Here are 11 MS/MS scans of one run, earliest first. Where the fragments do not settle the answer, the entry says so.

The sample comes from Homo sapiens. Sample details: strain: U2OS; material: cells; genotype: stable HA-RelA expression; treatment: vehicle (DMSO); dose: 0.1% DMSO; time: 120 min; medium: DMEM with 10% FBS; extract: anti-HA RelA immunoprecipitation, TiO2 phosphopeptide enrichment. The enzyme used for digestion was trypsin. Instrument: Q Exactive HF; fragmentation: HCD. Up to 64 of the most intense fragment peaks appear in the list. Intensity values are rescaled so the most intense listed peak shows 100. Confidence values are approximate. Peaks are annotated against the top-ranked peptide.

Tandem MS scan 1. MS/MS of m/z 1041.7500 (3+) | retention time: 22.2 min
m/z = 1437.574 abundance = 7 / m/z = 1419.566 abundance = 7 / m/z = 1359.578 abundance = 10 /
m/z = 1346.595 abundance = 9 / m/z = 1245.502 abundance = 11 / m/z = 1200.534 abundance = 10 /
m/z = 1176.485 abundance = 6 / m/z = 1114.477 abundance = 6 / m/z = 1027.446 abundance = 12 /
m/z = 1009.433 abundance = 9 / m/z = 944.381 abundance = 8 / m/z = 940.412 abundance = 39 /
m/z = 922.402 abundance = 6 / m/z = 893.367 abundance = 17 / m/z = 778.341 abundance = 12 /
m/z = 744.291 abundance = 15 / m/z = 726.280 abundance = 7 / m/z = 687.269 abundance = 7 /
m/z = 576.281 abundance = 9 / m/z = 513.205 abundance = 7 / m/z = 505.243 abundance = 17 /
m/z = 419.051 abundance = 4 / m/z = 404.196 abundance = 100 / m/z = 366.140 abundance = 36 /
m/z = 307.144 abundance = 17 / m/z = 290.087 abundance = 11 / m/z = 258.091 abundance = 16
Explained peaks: 307.144 = y_2, 404.196 = y_3, 505.243 = y_4, 576.281 = y_5, 778.341 = y_7, 893.367 = y_8, 513.205 = b_5, 687.269 = b_7, 744.291 = b_8, 940.412 = b_10, 1027.446 = b_11, 1114.477 = b_12, 1359.578 = b_15, 1176.485 = y_11-H3PO4, 1437.574 = y_14-H3PO4, 726.280 = b_8-H2O, 922.402 = b_10-H2O, 1009.433 = b_11-H2O, 258.091 = internal PC(cam)
ID: HSSNSSSGPVSSSSATQSSSS(ph)DVDSDATPC(cam)K
P(correct): 50%
Alternative assignments: HSSNSSSGPVSSSSATQSS(ph)SSDVDSDATPC(cam)K (15%); HSSNSSSGPVSSSSATQSSS(ph)SDVDSDATPC(cam)K (15%); HSSNSSSGPVSSSSATQS(ph)SSSDVDSDATPC(cam)K (15%)
Same sequence; the site is what is uncertain.

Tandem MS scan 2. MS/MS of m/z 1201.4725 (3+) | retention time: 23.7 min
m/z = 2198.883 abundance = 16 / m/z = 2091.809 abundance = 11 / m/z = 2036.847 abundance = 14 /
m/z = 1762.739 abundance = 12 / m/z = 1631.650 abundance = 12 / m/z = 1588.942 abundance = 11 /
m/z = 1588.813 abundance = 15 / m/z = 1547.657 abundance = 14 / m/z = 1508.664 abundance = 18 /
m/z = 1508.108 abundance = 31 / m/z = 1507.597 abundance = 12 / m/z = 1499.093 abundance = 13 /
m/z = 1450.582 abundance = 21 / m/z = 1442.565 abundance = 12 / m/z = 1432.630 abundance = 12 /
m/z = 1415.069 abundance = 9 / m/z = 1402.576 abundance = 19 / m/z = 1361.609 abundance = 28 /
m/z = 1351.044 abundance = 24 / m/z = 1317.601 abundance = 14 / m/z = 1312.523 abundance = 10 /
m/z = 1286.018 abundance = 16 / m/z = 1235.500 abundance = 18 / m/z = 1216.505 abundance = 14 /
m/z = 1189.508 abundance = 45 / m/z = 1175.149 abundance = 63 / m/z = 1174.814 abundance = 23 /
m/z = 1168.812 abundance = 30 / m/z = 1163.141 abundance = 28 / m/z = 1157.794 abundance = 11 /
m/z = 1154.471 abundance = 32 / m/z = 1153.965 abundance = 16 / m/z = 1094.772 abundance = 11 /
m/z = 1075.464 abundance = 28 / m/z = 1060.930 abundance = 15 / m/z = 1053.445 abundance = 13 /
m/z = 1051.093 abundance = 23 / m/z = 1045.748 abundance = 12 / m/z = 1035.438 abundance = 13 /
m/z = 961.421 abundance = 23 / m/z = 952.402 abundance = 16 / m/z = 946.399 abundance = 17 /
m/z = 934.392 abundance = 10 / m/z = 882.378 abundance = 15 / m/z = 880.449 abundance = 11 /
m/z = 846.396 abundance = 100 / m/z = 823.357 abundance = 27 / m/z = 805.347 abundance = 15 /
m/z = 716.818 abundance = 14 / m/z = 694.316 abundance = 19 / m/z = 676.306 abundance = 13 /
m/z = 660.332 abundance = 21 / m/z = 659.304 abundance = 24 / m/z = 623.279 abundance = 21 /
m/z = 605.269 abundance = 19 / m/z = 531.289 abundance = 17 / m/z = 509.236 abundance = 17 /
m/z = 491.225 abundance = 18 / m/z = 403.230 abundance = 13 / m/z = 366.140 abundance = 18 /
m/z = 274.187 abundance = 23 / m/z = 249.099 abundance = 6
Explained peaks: 274.187 = y_2, 403.230 = y_3, 531.289 = y_4, 660.332 = y_5, 846.396 = y_7, 961.421 = y_8, 1075.464 = y_9, 1189.508 = y_10, 1317.601 = y_11, 659.304 = y_11++, 1432.630 = y_12, 716.818 = y_12++, 1547.657 = y_13, 1762.739 = y_15, 946.399 = y_16++, 1060.930 = y_18++, 1153.965 = y_20++, 1235.500 = y_21++, 509.236 = b_4, 623.279 = b_5, 694.316 = b_6, 823.357 = b_7, 952.402 = b_8, 491.225 = b_4-H2O, 605.269 = b_5-H2O, 676.306 = b_6-H2O, 805.347 = b_7-H2O, 934.392 = b_8-H2O, 1035.438 = b_9-H3PO4, 1168.812 = precursor-H3PO4+++, 1154.471 = y_20++ M+1
ID: ELEHNAEET(ph)YGENDENTDDKNNDGEEQEVR
P(correct): 98%
Explained intensity: 56%

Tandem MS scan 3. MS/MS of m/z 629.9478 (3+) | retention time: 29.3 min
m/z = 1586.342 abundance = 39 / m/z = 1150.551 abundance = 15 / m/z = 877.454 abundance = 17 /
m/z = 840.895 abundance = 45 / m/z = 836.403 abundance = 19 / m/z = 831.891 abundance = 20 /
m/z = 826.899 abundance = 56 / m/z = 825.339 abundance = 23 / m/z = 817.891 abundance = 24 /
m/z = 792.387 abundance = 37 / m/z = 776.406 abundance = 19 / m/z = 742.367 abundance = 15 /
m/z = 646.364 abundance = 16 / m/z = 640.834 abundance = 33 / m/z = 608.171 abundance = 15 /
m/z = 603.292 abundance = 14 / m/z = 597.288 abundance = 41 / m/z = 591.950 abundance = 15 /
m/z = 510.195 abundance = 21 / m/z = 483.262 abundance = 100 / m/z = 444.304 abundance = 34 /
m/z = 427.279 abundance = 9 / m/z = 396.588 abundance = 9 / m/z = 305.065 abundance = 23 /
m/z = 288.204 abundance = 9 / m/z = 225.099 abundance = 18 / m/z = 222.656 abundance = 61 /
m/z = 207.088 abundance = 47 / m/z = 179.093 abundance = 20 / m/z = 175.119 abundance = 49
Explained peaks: 175.119 = y_1, 444.304 = y_3, 222.656 = y_3++, 646.364 = y_5, 483.262 = y_8++, 640.834 = y_11++, 792.387 = y_14++, 305.065 = b_2, 608.171 = b_5, 427.279 = y_3-NH3, 776.406 = y_6-NH3, 877.454 = y_7-NH3, 1150.551 = y_10-NH3, 826.899 = y_15-H3PO4++, 207.088 = b_2-H3PO4, 510.195 = b_5-H3PO4, 825.339 = b_8-H3PO4, 597.288 = precursor-H3PO4+++
ID: HS(ph)TSDLSDATFSDIRR
P(correct): 80%
Alternative assignments: HSTS(ph)DLSDATFSDIRR (5%); something unlisted (15%)
Same sequence; the site is what is uncertain.

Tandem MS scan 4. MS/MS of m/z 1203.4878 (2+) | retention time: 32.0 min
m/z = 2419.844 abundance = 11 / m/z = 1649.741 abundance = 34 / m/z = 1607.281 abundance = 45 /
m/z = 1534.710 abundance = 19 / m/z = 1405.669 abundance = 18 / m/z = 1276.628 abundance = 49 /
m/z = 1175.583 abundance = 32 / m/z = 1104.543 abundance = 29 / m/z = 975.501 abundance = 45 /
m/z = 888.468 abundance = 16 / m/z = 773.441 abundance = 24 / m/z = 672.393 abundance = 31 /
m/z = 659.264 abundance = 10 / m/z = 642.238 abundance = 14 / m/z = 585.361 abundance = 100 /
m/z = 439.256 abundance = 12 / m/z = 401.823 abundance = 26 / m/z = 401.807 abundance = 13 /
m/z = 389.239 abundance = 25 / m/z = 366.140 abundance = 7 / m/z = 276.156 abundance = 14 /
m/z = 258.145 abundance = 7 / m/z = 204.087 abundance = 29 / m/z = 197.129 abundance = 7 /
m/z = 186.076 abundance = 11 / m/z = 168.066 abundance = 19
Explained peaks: 276.156 = y_2, 389.239 = y_3, 585.361 = y_5, 672.393 = y_6, 773.441 = y_7, 888.468 = y_8, 975.501 = y_9, 1104.543 = y_10, 1175.583 = y_11, 1276.628 = y_12, 1405.669 = y_13, 1534.710 = y_14, 1649.741 = y_15, 258.145 = y_2-H2O, 659.264 = b_7-H3PO4, 197.129 = internal PV, 439.256 = internal PVLE
ID: SSSNDS(ph)VDEETAESDTSPVLEK
P(correct): 30%
Alternative assignments: SS(ph)SNDSVDEETAESDTSPVLEK (30%); SSS(ph)NDSVDEETAESDTSPVLEK (30%); S(ph)SSNDSVDEETAESDTSPVLEK (5%)
Same sequence; the site is what is uncertain.

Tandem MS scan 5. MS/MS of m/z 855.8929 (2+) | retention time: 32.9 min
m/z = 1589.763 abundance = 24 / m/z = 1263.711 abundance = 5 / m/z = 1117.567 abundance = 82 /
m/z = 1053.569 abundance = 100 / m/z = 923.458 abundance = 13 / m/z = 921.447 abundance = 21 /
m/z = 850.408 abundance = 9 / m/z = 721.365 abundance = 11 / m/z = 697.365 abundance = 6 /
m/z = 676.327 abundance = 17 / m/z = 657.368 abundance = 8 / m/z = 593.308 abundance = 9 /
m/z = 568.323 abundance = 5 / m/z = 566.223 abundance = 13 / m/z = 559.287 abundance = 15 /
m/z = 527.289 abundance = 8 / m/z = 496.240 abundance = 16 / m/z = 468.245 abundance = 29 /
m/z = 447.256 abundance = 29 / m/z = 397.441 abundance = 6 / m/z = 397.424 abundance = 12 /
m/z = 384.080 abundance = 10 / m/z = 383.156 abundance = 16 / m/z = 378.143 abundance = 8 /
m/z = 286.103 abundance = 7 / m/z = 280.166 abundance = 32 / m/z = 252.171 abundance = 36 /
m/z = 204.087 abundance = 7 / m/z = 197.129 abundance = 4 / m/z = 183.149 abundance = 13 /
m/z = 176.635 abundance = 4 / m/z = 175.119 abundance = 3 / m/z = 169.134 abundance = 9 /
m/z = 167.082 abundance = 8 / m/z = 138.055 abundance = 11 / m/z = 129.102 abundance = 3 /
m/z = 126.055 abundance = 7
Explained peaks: 175.119 = y_1, 593.308 = y_5, 721.365 = y_6, 850.408 = y_7, 921.447 = y_8, 1117.567 = y_10, 559.287 = y_10++, 384.080 = b_3, 657.368 = y_6-CH4SO, 1053.569 = y_10-CH4SO, 527.289 = y_10-CH4SO++, 1263.711 = y_12-CH4SO, 286.103 = b_3-H3PO4, 383.156 = b_4-H3PO4, 496.240 = b_5-H3PO4, 378.143 = internal S(ph)PI
ID: SES(ph)PIPVAEQGTLM(ox)R
P(correct): 70%
Alternative assignments: S(ph)ESPIPVAEQGTLM(ox)R (30%)
Same sequence; the site is what is uncertain.

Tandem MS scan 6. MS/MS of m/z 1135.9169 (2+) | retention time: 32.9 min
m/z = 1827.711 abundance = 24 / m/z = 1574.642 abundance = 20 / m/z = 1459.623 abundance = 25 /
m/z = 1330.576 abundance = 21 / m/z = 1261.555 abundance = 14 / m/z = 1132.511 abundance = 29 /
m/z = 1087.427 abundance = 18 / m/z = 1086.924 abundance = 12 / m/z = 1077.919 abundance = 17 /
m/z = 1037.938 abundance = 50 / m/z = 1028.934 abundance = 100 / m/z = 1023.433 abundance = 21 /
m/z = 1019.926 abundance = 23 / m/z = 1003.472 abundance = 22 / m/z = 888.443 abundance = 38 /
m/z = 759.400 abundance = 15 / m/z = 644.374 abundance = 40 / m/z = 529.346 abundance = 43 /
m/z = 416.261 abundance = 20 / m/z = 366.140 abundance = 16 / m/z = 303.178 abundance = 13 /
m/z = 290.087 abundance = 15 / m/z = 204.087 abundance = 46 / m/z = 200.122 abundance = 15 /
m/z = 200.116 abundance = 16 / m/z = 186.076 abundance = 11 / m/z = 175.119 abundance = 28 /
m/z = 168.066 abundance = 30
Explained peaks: 175.119 = y_1, 303.178 = y_2, 416.261 = y_3, 529.346 = y_4, 644.374 = y_5, 759.400 = y_6, 888.443 = y_7, 1003.472 = y_8, 1132.511 = y_9, 1261.555 = y_10, 1330.576 = y_11-H3PO4, 1459.623 = y_12-H3PO4, 1574.642 = y_13-H3PO4, 1086.924 = precursor-H3PO4++, 1087.427 = precursor-H3PO4++ M+1
ID: KTS(ph)SDDES(ph)EEDEDDLLQR
P(correct): 40%
Alternative assignments: KTSS(ph)DDES(ph)EEDEDDLLQR (35%); KT(ph)SSDDES(ph)EEDEDDLLQR (25%)
Same sequence; the site is what is uncertain.

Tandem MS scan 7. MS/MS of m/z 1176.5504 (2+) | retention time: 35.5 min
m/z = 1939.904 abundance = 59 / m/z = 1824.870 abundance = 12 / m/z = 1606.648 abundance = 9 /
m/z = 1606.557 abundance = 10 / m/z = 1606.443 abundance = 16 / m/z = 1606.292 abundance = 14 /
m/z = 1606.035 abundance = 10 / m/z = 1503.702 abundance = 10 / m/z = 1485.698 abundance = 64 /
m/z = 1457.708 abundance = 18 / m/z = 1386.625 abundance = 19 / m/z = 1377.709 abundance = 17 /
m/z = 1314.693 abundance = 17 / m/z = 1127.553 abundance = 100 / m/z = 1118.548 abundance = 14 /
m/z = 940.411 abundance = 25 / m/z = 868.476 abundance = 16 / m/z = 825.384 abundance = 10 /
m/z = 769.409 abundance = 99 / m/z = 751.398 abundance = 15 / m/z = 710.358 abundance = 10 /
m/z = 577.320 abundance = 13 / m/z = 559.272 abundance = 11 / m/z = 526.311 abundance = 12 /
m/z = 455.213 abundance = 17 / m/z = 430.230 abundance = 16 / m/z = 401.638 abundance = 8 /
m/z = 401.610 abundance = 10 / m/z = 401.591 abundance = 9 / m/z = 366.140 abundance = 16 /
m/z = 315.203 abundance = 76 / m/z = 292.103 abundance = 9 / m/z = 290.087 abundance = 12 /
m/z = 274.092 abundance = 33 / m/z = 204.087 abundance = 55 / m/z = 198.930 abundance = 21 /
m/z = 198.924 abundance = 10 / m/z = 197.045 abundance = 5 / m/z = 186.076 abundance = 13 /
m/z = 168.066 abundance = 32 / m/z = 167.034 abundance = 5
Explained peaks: 315.203 = y_3, 430.230 = y_4, 559.272 = y_5, 769.409 = y_7, 868.476 = y_8, 1314.693 = y_12, 526.311 = b_5, 751.398 = y_7-H2O, 710.358 = b_7-H3PO4, 825.384 = b_8-H3PO4, 940.411 = b_9-H3PO4, 1386.625 = b_13-H3PO4, 1485.698 = b_14-H3PO4, 1824.870 = b_17-H3PO4, 1939.904 = b_18-H3PO4, 1127.553 = precursor-H3PO4++, 455.213 = internal PIED
ID: SRGPKS(ph)DDDGFEIVPIEDPAK
P(correct): 80%
Alternative assignments: S(ph)RGPKSDDDGFEIVPIEDPAK (10%)
Same sequence; the site is what is uncertain.

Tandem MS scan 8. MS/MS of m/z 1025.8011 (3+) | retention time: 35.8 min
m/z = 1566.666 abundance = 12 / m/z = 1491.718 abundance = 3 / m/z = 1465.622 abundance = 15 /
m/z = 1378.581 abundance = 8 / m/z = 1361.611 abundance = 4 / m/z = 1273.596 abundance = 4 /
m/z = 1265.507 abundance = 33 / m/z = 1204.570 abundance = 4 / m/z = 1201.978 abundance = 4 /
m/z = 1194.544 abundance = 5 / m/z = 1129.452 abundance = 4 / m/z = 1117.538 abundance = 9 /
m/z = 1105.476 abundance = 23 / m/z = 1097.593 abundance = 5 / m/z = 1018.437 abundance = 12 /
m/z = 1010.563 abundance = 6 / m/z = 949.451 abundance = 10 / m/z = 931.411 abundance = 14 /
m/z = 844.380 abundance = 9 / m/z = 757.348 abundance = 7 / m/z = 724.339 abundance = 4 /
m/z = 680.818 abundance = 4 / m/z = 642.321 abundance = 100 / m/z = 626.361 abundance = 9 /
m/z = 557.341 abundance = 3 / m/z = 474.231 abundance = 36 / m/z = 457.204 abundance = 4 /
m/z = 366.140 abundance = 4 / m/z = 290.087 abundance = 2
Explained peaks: 474.231 = y_4, 642.321 = y_6, 757.348 = y_7, 844.380 = y_8, 931.411 = y_9, 1018.437 = y_10, 1105.476 = y_11, 1265.507 = y_12, 1378.581 = y_13, 1465.622 = y_14, 1566.666 = y_15, 557.341 = b_5, 724.339 = b_6, 949.451 = b_9, 457.204 = y_4-NH3, 626.361 = b_6-H3PO4, 1117.538 = b_11-H2O, 1204.570 = b_12-H2O, 1491.718 = b_15-H2O
ID: VTSLRS(ph)PGASVSSSLTSLC(cam)SSSSDPAPSDR
P(correct): 85%
Alternative assignments: something unlisted (15%)
Explained intensity: 89%

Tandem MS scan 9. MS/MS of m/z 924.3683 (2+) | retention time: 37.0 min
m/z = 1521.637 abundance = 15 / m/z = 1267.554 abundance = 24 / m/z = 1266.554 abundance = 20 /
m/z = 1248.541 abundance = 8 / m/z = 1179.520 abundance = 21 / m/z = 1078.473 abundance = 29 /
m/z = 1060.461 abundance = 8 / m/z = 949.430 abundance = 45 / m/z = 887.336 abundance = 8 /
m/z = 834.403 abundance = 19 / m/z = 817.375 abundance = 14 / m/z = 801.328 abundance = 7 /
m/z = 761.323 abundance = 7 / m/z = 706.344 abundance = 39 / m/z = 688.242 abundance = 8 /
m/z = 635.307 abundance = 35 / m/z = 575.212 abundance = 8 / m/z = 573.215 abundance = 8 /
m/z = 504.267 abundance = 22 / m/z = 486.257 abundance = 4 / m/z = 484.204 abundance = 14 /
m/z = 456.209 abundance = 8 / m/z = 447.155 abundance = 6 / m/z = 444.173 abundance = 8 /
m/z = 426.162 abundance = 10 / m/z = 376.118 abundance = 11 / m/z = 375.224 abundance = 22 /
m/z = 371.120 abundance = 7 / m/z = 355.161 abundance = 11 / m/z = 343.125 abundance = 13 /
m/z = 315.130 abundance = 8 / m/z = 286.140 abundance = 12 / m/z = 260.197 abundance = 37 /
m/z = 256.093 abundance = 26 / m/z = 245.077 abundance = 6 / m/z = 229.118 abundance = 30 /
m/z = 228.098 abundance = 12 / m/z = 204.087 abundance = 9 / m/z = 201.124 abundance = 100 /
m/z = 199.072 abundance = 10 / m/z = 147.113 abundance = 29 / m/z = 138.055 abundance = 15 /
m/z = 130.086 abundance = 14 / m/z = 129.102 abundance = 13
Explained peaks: 147.113 = y_1, 260.197 = y_2, 375.224 = y_3, 504.267 = y_4, 635.307 = y_5, 706.344 = y_6, 834.403 = y_7, 949.430 = y_8, 1078.473 = y_9, 1179.520 = y_10, 1266.554 = y_11, 229.118 = b_2, 286.140 = b_3, 129.102 = y_1-H2O, 130.086 = y_1-NH3, 486.257 = y_4-H2O, 817.375 = y_7-NH3, 1060.461 = y_9-H2O, 1248.541 = y_11-H2O, 1521.637 = y_14-H3PO4, 761.323 = y_14-H3PO4++, 355.161 = b_4-H3PO4, 484.204 = b_5-H3PO4, 801.328 = b_8-H3PO4, 201.124 = a_2, 245.077 = internal ED, 315.130 = internal DQA, 376.118 = internal MED, 444.173 = internal EDQA, 447.155 = internal AMED, 1267.554 = y_11 M+1
ID: DIGS(ph)ESTEDQAMEDIK
P(correct): 98%
Explained intensity: 82%

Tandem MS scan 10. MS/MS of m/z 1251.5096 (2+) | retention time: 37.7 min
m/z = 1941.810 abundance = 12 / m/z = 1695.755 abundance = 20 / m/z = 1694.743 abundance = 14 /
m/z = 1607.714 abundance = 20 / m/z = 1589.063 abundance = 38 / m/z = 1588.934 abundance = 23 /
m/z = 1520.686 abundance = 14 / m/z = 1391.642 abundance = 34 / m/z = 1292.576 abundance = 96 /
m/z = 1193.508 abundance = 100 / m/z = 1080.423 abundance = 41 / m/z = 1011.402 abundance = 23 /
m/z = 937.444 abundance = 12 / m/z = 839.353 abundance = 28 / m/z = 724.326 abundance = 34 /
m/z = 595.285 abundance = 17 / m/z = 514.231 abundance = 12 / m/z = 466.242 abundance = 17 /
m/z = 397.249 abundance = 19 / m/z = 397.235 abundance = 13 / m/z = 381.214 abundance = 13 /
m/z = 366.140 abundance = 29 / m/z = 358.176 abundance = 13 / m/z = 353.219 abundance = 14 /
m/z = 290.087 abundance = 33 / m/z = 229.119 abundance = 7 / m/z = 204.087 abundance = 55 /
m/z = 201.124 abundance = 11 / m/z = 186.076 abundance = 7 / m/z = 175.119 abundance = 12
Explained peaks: 175.119 = y_1, 466.242 = y_3, 595.285 = y_4, 724.326 = y_5, 839.353 = y_6, 1011.402 = y_8, 229.119 = b_2, 1080.423 = y_9-H3PO4, 1292.576 = y_11-H3PO4, 1391.642 = y_12-H3PO4, 1520.686 = y_13-H3PO4, 1607.714 = y_14-H3PO4, 1694.743 = y_15-H3PO4, 1941.810 = y_17-H3PO4, 358.176 = b_3-H2O, 1193.508 = b_11-H2O, 201.124 = a_2, 1695.755 = y_15-H3PO4 M+1
ID: EVFSSC(cam)SSEVVLS(ph)GDDEEYQR
P(correct): 99%
Explained intensity: 66%

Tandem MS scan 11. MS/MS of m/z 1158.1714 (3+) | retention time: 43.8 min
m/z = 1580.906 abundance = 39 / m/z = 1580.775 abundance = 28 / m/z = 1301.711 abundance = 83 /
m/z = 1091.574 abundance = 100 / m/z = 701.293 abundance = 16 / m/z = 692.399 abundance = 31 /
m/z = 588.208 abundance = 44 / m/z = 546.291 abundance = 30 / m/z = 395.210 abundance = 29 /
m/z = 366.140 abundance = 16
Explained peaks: 692.399 = y_6, 1091.574 = y_10, 546.291 = y_10++, 1301.711 = y_12, 588.208 = internal PSC(cam)AGD
ID: C(cam)NPSNSS(ph)PSSAAC(cam)APSC(cam)AGDLPLPSNTPTFSIK
P(correct): 25%
Alternative assignments: C(cam)NPSNSSPS(ph)SAAC(cam)APSC(cam)AGDLPLPSNTPTFSIK (5%); C(cam)NPSNSSPSSAAC(cam)APS(ph)C(cam)AGDLPLPSNTPTFSIK (5%); C(cam)NPSNS(ph)SPSSAAC(cam)APSC(cam)AGDLPLPSNTPTFSIK (5%); something unlisted (60%)
Same sequence; the site is what is uncertain.